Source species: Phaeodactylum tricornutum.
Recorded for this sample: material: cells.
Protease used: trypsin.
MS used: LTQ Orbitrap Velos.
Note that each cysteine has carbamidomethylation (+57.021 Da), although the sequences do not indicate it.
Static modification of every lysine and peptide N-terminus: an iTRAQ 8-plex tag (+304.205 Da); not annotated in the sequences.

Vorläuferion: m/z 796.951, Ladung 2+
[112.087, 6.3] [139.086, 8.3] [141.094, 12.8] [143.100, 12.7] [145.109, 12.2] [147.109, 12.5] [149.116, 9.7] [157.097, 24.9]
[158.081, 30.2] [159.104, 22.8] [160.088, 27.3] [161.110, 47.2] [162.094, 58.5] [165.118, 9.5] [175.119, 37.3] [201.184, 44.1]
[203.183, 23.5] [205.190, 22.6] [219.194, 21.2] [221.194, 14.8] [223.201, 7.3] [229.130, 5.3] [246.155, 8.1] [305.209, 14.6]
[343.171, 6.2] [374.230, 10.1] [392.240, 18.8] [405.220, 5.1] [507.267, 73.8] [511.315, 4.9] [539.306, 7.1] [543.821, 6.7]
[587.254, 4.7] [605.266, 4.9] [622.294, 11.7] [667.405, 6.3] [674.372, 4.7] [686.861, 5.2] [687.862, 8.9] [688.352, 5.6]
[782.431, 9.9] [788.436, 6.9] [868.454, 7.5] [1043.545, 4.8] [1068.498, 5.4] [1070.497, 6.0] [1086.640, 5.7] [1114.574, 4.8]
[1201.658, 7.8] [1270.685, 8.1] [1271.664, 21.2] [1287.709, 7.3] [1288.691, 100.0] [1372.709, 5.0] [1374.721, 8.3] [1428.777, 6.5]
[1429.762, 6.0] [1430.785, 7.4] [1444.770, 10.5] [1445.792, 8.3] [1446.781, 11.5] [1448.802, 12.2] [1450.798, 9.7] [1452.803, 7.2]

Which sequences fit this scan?
SFKDFNAR
Match probability: 99%

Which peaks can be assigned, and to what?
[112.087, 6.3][immonium R-NH3] [139.086, 8.3][?] [141.094, 12.8][?] [143.100, 12.7][?] [145.109, 12.2][?] [147.109, 12.5][?] [149.116, 9.7][?] [157.097, 24.9][?]
[158.081, 30.2][?] [159.104, 22.8][?] [160.088, 27.3][?] [161.110, 47.2][?] [162.094, 58.5][?] [165.118, 9.5][?] [175.119, 37.3][y1+] [201.184, 44.1][?]
[203.183, 23.5][?] [205.190, 22.6][?] [219.194, 21.2][?] [221.194, 14.8][?] [223.201, 7.3][?] [229.130, 5.3][y2-NH3+] [246.155, 8.1][y2+] [305.209, 14.6][intact tag]
[343.171, 6.2][y3-NH3+] [374.230, 10.1][?] [392.240, 18.8][b1+] [405.220, 5.1][?] [507.267, 73.8][y4+] [511.315, 4.9][a2+] [539.306, 7.1][b2+] [543.821, 6.7][b4++]
[587.254, 4.7][?] [605.266, 4.9][y5-NH3+] [622.294, 11.7][y5+] [667.405, 6.3][?] [674.372, 4.7][b6++] [686.861, 5.2][?] [687.862, 8.9][?] [688.352, 5.6][?]
[782.431, 9.9][?] [788.436, 6.9][prec-NH3++] [868.454, 7.5][?] [1043.545, 4.8][?] [1068.498, 5.4][?] [1070.497, 6.0][?] [1086.640, 5.7][b4+] [1114.574, 4.8][?]
[1201.658, 7.8][y7+] [1270.685, 8.1][?] [1271.664, 21.2][?] [1287.709, 7.3][?] [1288.691, 100.0][?] [1372.709, 5.0][?] [1374.721, 8.3][?] [1428.777, 6.5][?]
[1429.762, 6.0][?] [1430.785, 7.4][?] [1444.770, 10.5][?] [1445.792, 8.3][?] [1446.781, 11.5][?] [1448.802, 12.2][?] [1450.798, 9.7][?] [1452.803, 7.2][?]

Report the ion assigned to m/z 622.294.
That peak, m/z 622.294, is y5+: the last 5 residues (DFNAR), charge 1+.